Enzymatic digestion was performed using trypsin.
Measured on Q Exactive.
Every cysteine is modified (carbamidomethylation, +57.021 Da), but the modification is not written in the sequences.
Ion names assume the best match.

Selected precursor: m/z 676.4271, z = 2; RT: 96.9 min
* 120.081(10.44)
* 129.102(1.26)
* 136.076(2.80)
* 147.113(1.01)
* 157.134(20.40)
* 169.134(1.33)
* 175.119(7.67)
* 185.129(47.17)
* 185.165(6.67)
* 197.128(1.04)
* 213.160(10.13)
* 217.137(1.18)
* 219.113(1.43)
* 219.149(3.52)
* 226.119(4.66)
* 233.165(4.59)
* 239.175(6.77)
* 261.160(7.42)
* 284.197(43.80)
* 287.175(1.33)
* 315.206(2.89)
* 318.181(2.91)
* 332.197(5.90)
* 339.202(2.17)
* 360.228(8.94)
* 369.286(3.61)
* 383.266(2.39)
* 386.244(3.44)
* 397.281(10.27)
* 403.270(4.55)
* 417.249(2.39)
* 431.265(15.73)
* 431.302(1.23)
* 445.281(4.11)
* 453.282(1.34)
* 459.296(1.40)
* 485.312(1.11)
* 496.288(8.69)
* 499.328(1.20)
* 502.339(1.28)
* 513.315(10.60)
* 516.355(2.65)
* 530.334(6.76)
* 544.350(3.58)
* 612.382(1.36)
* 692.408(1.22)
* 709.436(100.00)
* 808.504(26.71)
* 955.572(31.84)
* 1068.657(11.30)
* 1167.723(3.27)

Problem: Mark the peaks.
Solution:
* 175.119 = y1 +R
* 513.315 = y4 +PQL
* 612.382 = y5 +V
* 709.436 = y6 +P
* 808.504 = y7 +V
* 955.572 = y8 +F
* 1068.657 = y9 +L
* 1167.723 = y10 +V
* 185.129 = b2 +AI
* 284.197 = b3 +V
* 397.281 = b4 +L
* 544.350 = b5 +F
* 496.288 = y4-NH3
* 692.408 = y6-NH3
* 157.134 = a2
* 369.286 = a4
* 516.355 = a5
* 169.134 = internal VP-CO
* 185.165 = internal IV-CO
* 197.128 = internal VP
* 213.160 = internal IV
* 226.119 = internal PQ
* 233.165 = internal LF-CO
* 261.160 = internal LF
* 339.202 = internal PQL
* 360.228 = internal VLF
* 459.296 = internal VLFV
* 120.081 = F immonium

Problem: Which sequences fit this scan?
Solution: AIVLFVPVPQLR [very high]

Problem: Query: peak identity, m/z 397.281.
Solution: The ion b4 gives the peak at m/z 397.281; it corresponds to the first 4 residues (AIVL), charge 1+.

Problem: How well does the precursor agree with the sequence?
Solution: +0.7 ppm, based on a calculated m/z of 676.4266.

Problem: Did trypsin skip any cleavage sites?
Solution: Zero missed sites.